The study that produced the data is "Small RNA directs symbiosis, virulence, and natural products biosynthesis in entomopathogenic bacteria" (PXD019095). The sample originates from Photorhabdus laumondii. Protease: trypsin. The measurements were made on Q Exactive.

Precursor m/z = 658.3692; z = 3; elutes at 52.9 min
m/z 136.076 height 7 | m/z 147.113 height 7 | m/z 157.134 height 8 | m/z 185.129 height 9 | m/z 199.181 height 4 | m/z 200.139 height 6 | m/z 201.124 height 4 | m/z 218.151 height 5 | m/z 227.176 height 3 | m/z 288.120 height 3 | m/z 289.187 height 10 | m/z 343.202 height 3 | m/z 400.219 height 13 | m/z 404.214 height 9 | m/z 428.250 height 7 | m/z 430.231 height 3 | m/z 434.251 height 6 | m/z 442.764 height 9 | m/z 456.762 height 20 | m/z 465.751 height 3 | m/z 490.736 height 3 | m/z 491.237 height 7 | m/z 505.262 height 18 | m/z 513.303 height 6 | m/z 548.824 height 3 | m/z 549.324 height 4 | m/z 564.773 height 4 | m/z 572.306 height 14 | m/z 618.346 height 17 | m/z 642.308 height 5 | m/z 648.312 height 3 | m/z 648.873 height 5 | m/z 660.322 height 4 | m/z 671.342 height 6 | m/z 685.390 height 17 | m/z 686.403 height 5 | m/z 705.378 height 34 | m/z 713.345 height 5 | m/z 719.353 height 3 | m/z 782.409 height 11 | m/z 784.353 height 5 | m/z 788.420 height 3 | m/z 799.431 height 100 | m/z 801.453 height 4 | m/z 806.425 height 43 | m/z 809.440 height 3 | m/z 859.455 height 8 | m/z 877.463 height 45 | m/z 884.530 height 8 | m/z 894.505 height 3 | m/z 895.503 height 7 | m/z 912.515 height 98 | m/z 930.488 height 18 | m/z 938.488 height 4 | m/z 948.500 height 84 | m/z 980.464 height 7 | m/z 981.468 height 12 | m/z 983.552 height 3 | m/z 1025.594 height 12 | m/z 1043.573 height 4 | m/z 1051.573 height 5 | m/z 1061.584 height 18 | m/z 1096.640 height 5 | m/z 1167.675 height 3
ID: KLADSGLNIIAATSLTDAAK (prob. 0.99)
Modified residues: none
Calculated mass: 1972.0841 Da
Matched intensity: 86%
Protein match: Succinate--CoA ligase [ADP-forming] subunit beta (sucC, Q7N6V5)
Protein positions: 360-379
Taxon: Photorhabdus laumondii
Measured neutral mass: 1972.086 Da
Residues whose order the peaks leave open: K1-D4, S5-G6
Annotated peaks: b8 (799.43), b9 (912.52), y10 (948.50), y9 (877.46), y8 (806.43), y7 (705.38), b9^2 (456.76), y11 (1061.58), y10-H2O (930.49), y5 (505.26), y6 (618.35), b7 (685.39), b6 (572.31), b8^2 (400.22), b10 (1025.59), b8-NH3 (782.41), y3 (289.19), y4 (404.21), LA internal (185.13), y9-H2O (859.46), a9 (884.53), LA-CO internal (157.13), y1 (147.11), b4 (428.25), b10^2 (513.30), y2-H2O (200.14), b11 (1096.64), y2 (218.15), b7 isotope (686.40), II-CO internal (199.18), y11-H2O (1043.57), y2-NH3 (201.12), b11^2 isotope (549.32), b9-H2O (894.51), b7^2 (343.20), y9-H2O^2 (430.23), y10-H2O^2 (465.75), b11^2 (548.82), II internal (227.18), b12 (1167.68), y8-H2O (788.42), TDA internal (288.12)